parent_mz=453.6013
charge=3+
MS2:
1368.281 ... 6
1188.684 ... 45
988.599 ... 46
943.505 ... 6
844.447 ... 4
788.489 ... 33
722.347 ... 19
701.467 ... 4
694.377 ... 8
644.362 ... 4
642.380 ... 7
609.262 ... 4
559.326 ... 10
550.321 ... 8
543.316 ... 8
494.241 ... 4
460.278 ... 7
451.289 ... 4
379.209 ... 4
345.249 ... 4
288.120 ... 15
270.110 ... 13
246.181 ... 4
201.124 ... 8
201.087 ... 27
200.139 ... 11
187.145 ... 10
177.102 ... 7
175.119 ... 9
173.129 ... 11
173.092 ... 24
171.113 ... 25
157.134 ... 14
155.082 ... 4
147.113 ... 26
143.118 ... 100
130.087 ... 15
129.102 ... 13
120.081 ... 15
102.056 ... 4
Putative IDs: {"AVAESLSLKDVVK": "firm, 99%"}
Modified residues: none
Theoretical neutral mass: 1357.7817 Da
Precursor error: +0.3 ppm
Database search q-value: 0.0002
From protein: OPT oligopeptide transporter (SMACR_03063, A0A8S8ZU29)
Protein positions: 66-78
Taxon: Sordaria macrospora
What each peak is:
102.056 immonium E
129.102 y(1)-H2O
130.087 y(1)-NH3
143.118 a(2)
147.113 y(1)
171.113 b(2)
173.092 internal-AE-CO
173.129 y(3)^2+
201.087 internal-AE
201.124 internal-SL
246.181 y(2)
270.110 internal-AES-H2O
288.120 internal-AES
345.249 y(3)
451.289 y(8)^2+
460.278 y(4)
550.321 y(10)-H2O^2+
559.326 y(10)^2+
701.467 y(6)
788.489 y(7)
988.599 y(9)
1188.684 y(11)

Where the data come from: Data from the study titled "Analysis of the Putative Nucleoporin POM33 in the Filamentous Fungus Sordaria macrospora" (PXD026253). The sample was sourced from Sordaria macrospora. Sample details: material: mycelium; medium: biomalt maize medium (BMM), liquid; time: 3 days growth; extract: anti-TagRFP-T pulldown, in-gel tryptic digest. The protease here was trypsin. MS used: Q Exactive HF. The software merged each recognised isotope cluster into one peak at charge 1.